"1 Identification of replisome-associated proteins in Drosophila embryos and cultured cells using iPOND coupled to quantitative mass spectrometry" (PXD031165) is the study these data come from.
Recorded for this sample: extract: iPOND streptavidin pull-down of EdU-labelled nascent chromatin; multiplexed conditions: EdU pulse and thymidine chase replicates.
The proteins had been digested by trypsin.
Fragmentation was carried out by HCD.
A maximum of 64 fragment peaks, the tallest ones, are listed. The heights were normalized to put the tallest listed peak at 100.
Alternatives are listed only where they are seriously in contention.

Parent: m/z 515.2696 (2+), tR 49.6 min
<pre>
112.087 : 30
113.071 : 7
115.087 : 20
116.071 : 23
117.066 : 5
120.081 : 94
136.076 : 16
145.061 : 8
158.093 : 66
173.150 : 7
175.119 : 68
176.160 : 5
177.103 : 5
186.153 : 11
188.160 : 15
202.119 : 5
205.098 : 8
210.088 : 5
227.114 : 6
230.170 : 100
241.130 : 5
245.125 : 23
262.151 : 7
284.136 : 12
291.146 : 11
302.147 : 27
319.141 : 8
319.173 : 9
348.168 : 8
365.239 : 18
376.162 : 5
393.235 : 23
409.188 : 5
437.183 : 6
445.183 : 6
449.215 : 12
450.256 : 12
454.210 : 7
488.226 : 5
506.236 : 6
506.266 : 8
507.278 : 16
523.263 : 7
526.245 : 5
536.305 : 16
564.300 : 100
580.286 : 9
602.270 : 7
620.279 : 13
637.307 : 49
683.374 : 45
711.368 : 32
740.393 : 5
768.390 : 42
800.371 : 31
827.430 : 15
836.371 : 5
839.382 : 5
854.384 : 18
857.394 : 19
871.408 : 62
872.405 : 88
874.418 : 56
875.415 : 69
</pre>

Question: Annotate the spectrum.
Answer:
* 112.087 = R-NH3 immonium
* 117.066 = internal GS-CO
* 120.081 = F immonium
* 136.076 = Y immonium
* 145.061 = internal GS
* 158.093 = y1-NH3
* 175.119 = y1
* 177.103 = internal GF-CO
* 205.098 = internal GF
* 230.170 = tag ion
* 245.125 = y2-NH3
* 262.151 = y2
* 302.147 = y3-NH3
* 319.141 = internal GGGF
* 319.173 = y3
* 365.239 = a1
* 393.235 = b1
* 449.215 = y4-NH3
* 450.256 = b2
* 506.236 = y5-NH3
* 506.266 = parent-H2O++
* 507.278 = b3
* 523.263 = y5
* 536.305 = a4
* 564.300 = b4
* 580.286 = y6
* 620.279 = y7-NH3
* 637.307 = y7
* 683.374 = a5
* 711.368 = b5
* 740.393 = a6
* 768.390 = b6

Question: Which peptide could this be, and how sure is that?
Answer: (+229.16)-YGGGFGSR (confidence 99%)